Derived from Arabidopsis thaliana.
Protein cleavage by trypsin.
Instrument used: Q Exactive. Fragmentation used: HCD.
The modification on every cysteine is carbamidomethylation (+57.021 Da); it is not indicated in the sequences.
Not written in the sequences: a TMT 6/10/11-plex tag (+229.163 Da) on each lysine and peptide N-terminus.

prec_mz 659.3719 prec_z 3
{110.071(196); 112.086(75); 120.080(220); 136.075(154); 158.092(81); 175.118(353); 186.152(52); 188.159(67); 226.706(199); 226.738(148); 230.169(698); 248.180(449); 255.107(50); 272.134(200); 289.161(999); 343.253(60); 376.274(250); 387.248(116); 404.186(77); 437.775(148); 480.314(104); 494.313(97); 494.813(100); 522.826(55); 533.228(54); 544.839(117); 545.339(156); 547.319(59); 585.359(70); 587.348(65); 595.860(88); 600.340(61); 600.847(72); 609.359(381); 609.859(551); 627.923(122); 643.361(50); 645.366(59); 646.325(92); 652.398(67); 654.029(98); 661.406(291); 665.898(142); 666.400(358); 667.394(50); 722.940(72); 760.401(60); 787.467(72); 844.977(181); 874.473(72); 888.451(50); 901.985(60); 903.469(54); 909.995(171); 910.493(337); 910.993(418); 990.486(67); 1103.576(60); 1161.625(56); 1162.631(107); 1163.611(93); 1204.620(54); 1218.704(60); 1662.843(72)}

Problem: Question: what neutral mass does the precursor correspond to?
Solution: Result 1975.094 Da; calc: (m/z − 1.00728) × 3.

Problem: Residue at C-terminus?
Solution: R, arginine.

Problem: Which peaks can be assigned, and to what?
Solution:
R-NH3 immonium: 112.086
y1-NH3: 158.092
y1: 175.118
tag ion: 230.169
y2-NH3: 272.134
y2: 289.161
b3++: 387.248
y3: 404.186
b4++: 437.775
b5++: 494.313
b5++ iso1: 494.813
y4: 533.228
b6++: 544.839
b6++ iso1: 545.339
b7-NH3++: 600.847
b7++: 609.359
b7++ iso1: 609.859
b8++: 665.898
y7: 888.451

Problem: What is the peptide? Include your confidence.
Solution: GKETLTELIEDNR
Reliability: confident, 99%